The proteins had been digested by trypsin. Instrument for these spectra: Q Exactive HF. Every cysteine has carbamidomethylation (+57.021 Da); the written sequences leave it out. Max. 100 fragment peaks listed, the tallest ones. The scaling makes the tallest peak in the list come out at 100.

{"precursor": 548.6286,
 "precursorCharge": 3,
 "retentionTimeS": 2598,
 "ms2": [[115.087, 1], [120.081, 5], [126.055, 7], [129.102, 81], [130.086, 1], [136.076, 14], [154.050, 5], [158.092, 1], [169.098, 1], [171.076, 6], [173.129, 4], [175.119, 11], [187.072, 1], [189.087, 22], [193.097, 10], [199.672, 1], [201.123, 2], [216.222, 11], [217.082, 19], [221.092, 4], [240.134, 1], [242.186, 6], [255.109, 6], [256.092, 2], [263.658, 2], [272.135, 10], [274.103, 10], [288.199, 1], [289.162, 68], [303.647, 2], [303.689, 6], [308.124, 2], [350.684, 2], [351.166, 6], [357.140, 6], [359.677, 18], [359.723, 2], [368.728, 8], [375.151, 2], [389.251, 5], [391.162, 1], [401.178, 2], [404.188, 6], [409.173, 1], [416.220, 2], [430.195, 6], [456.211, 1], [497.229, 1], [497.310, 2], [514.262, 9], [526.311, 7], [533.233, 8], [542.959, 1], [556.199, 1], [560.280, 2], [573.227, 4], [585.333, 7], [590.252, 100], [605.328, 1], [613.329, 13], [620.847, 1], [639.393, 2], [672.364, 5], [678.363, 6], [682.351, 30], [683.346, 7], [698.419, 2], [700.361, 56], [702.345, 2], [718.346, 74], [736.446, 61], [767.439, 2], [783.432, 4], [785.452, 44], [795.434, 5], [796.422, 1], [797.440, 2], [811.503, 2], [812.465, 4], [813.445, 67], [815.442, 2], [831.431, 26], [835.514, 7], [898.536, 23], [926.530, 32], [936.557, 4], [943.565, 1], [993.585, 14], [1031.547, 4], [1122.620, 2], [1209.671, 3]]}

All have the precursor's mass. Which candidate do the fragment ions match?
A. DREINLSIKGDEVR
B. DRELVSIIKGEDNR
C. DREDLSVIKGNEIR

B

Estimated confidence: 99%
Peak assignments:
- y1, 175.119
- y2, 289.162
- y3, 404.188
- y4, 533.233
- y5, 590.252
- y6, 718.346
- y6^2, 359.677
- y7, 831.431
- y7^2, 416.220
- y9, 1031.547
- b2, 272.135
- b3, 401.178
- b4, 514.262
- b5, 613.329
- b6, 700.361
- b6^2, 350.684
- b7, 813.445
- b8, 926.530
- b11^2, 620.847
- b12^2, 678.363
- y1-17, 158.092
- y5-17, 573.227
- y6-17^2, 351.166
- b2-17, 255.109
- b6-18, 682.351
- b7-18, 795.434
- b7-17, 796.422
- a5, 585.333
- a6, 672.364
- a7, 785.452
- a8, 898.536
- int SI-28, 173.129
- int GE, 187.072
- int SI, 201.123
- int IK, 242.186
- int KGED, 430.195
Probably co-isolated: SEGYSEGTVPLHTLR [z=3] - b2 217.082, b3 274.103, y3 389.251, y4 526.311, y5 639.393, y6 736.446, y7 835.514, y8 936.557, y9 993.585, y10 1122.620